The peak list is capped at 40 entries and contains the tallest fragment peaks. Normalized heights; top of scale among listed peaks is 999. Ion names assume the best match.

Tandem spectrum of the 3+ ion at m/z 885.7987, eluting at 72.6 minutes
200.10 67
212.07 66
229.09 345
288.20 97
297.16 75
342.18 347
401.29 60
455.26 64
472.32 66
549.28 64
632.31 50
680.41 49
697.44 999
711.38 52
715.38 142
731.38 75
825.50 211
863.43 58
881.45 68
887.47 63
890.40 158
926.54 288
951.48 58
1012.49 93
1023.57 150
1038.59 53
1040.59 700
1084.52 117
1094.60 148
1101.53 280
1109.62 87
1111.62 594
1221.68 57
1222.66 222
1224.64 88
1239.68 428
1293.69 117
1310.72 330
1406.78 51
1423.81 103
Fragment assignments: y2 = 288.20, y3 = 401.29, y4 = 472.32, y6 = 697.44, y7 = 825.50, y8 = 926.54, y9 = 1040.59, y10 = 1111.62, y11 = 1239.68, y12 = 1310.72, y13 = 1423.81, b2 = 229.09, b3 = 342.18, b4 = 455.26, b6 = 711.38, b10 = 1101.53, y6-NH3 = 680.41, y9-NH3 = 1023.57, y10-NH3 = 1094.60, y11-NH3 = 1222.66, y12-NH3 = 1293.69, y13-NH3 = 1406.78, b2-NH3 = 212.07, b8-H2O = 881.45, b9-H2O = 1012.49, b10-NH3 = 1084.52, internal AQ = 200.10, internal PQA = 297.16
Plausible peptides:
1. NNILQQSTMAMLAQANTQPQAILR | confident, 99%
Modifications: none
Formula: C111H191N35O36S2
Matched intensity: 87%
Bonds covered: 16 of 23
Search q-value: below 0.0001
From protein: Flagellin (flaB, A0A0B7GXE1)
Location: 259-282
Residues whose order the peaks leave open: S7-A10, P19-Q20, L23-R24

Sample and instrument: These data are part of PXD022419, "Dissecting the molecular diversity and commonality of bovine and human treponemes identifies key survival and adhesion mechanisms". Proteins were proteolysed with trypsin. Spectra were acquired on Q Exactive.